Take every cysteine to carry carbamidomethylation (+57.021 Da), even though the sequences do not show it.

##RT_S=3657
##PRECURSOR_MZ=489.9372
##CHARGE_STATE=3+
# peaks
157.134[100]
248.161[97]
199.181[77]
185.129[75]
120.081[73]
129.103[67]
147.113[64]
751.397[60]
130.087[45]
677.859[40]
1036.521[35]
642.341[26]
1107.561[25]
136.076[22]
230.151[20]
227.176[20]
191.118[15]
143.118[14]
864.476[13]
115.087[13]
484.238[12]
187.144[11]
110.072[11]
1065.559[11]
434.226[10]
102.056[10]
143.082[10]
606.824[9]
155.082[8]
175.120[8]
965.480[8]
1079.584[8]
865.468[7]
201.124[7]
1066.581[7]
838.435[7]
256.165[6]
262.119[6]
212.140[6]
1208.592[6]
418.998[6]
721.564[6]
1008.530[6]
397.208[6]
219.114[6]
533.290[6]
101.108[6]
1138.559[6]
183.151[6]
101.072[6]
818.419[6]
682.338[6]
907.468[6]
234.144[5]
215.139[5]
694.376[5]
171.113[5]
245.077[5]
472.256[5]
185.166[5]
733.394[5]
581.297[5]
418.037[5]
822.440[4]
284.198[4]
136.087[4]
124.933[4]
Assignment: IAAFNIRTFGETK
Confidence in the match: firm, 99%
Modifications: none
Formula: C67H106N18O19
Monoisotopic mass: 1466.7882 Da
Mass error: +1.1 ppm
Share of listed intensity explained: 60%
Bond coverage: 10 of 12
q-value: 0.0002
Order not shown by the fragments: N5-I6, G10-E11
Explained peaks:
157.134 a2
248.161 y2
185.129 b2
120.081 F immonium
129.103 y1-H2O
147.113 y1
130.087 y1-NH3
677.859 y12++
642.341 y11++
230.151 y2-H2O
191.118 internal AF-CO
115.087 internal AA-CO
1065.559 y9
434.226 y4
102.056 E immonium
143.082 internal AA
606.824 y10++
838.435 y7
256.165 b3
262.119 internal FN
219.114 internal AF
533.290 y9++
101.108 K immonium
682.338 y6
581.297 y5

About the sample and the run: Source organism: Mus musculus. The sample: material: back skin; extract: enzymatic decellularization (phospholipase A2). Proteins were digested with trypsin. The measurements were made on Q Exactive HF.